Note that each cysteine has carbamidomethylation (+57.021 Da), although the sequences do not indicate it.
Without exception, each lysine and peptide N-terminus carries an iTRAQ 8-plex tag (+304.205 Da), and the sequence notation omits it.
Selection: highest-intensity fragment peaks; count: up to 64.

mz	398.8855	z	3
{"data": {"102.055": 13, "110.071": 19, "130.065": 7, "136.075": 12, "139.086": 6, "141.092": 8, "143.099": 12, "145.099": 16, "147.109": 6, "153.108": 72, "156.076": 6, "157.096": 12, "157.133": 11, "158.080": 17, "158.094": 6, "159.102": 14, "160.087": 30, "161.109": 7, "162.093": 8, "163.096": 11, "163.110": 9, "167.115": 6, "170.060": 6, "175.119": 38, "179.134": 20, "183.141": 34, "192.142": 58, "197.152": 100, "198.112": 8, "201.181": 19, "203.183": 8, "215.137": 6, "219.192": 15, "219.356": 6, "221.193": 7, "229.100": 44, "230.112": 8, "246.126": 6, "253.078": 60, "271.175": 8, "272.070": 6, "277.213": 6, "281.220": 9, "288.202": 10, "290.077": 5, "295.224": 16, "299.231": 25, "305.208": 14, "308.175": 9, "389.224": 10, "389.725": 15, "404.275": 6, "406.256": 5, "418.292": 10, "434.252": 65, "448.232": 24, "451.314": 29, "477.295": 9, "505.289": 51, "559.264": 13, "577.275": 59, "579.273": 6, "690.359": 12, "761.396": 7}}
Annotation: 102.06 immonium E | 158.09 y1-NH3 | 175.12 y1 | 271.18 y2-NH3 | 288.20 y2 | 406.26 a1 | 434.25 b1 | 448.23 y3 | 477.30 a2 | 505.29 b2 | 559.26 y4-H2O | 577.28 y4 | 690.36 y5 | 761.40 y6
Interpretation: EAIECLR [confident]
PTMs: only the fixed ones | Molecular formula: C43[13C]7H87N14[15N]O16S | Monoisotopic mass: 1193.6381 Da | Share of listed intensity explained: 27% | Backbone bonds with an ion: 6 of 6 | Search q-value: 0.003 | Precursor neutral mass: 1193.635 Da | Residues the ladder does not order: none

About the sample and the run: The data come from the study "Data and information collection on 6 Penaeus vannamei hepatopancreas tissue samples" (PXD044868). Species of origin: Penaeus vannamei. The digesting enzyme was trypsin. Instrument of acquisition: Q Exactive HF.